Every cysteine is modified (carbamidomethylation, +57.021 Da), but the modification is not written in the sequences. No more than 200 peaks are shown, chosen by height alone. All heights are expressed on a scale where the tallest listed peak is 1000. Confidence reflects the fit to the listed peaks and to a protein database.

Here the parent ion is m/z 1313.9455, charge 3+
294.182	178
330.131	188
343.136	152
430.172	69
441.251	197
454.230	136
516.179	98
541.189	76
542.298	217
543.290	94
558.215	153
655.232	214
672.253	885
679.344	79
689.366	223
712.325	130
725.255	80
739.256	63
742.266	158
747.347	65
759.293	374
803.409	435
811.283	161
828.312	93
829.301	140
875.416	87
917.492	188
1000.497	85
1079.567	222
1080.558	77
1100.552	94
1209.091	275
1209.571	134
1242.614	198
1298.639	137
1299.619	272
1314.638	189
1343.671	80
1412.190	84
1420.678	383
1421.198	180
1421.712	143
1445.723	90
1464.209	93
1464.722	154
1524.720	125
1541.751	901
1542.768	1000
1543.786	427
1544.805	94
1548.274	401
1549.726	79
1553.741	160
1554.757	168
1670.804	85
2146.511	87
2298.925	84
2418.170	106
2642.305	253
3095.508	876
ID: [Acetyl]-SAENNNSSPASPTPQPHQQQQQPTTYYLNFTFFK
Probability correct: 0.90
Formula: C175H251N47O58
Matched intensity: 41%
Bond coverage: 13 of 33
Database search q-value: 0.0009
Annotated peaks: {"294.182": "y2+", "330.131": "b3+", "343.136": "int NNN", "441.251": "y3+", "454.230": "int PASPT", "541.189": "b5-NH3+", "542.298": "y4+", "558.215": "b5+", "655.232": "b6-NH3+", "672.253": "b6+", "689.366": "y5+", "742.266": "b7-NH3+", "759.293": "b7+", "803.409": "y6+", "828.312": "b8-H2O+", "829.301": "b8-NH3+", "1079.567": "y8+", "1242.614": "y9+", "1343.671": "y10+", "1541.751": "y12+"}

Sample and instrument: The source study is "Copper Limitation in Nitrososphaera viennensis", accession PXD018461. The sample under study is from Nitrososphaera viennensis EN76. Enzyme: trypsin. The instrument in this experiment was Q Exactive Plus. Where isotope peaks gave a fragment's charge, it was converted to its singly charged m/z.